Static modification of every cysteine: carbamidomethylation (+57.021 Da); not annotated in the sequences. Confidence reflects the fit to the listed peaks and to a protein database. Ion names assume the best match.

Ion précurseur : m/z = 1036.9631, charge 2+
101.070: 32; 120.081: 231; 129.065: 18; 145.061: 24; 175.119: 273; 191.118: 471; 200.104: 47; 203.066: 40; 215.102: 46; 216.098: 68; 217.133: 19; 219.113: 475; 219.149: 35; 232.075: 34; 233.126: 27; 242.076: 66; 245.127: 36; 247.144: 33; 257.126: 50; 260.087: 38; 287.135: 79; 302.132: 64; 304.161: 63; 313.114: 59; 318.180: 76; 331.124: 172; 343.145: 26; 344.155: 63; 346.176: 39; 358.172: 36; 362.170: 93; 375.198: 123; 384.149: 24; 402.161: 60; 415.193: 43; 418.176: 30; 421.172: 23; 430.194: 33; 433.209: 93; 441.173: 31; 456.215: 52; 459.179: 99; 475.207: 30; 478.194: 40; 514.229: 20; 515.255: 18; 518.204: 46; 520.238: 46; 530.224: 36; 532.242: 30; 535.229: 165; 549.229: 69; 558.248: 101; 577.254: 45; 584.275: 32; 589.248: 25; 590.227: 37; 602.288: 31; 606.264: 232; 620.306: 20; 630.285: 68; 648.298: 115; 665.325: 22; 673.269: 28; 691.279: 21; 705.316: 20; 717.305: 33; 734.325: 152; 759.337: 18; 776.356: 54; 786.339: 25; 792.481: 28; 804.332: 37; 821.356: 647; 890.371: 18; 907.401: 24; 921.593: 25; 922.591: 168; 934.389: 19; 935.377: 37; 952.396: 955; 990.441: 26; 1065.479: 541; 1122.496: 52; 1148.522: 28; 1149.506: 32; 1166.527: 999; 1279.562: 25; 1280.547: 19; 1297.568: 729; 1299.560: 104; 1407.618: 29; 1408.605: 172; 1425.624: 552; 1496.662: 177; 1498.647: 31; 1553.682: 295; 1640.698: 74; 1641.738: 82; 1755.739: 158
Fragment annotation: 175.119 y1; 304.161 y2; 375.198 y3; 535.229 y4; 606.264 y5; 734.325 y6; 821.356 y7; 952.396 y8; 1065.479 y9; 1166.527 y10; 1297.568 y11; 1425.624 y12; 1496.662 y13; 1553.682 y14; 1755.739 y16; 219.113 b2; 318.180 b3; 433.209 b4; 520.238 b5; 648.298 b7; 776.356 b8; 907.401 b9; 287.135 y2-17; 358.172 y3-17; 518.204 y4-17; 804.332 y7-17; 934.389 y8-18; 935.377 y8-17; 1148.522 y10-18; 1149.506 y10-17; 1279.562 y11-18; 1280.547 y11-17; 1407.618 y12-18; 1408.605 y12-17; 415.193 b4-18; 630.285 b7-18; 759.337 b8-17; 890.371 b9-17; 990.441 b10-18; 191.118 a2; 620.306 a7; 129.065 GA internal; 145.061 SG internal; 200.104 AQ internal; 203.066 DS internal; 215.102 VD internal; 216.098 SQ internal; 219.149 FV-28 internal; 232.075 AC internal; 242.076 DSG-18 internal; 247.144 FV internal; 257.126 GAQ internal; 260.087 DSG internal; 302.132 VDS internal; 331.124 DSGA internal; 344.155 SGAQ internal; 346.176 MTI internal; 362.170 FVD internal; 418.176 MSQA internal; 101.070 immonium Q; 120.081 immonium F
Sequence: AFVDSGAQMTIMSQACAER (confidence 0.99)
Modified residues: only the fixed ones | Molecular formula: C84H137N25O30S3 | Explained intensity: 85% | Precursor neutral mass: 2071.912 Da | Residues whose order the peaks leave open: A1-F2

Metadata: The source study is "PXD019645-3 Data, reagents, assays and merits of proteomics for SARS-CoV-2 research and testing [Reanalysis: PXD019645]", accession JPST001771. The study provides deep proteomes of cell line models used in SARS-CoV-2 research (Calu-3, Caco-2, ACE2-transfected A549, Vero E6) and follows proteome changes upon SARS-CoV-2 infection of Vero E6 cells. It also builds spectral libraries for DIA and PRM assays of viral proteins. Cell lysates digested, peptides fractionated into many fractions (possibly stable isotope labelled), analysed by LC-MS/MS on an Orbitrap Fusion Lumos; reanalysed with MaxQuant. Sample details: material: cells. Cleavage enzyme: trypsin. Instrument of acquisition: Orbitrap Fusion Lumos.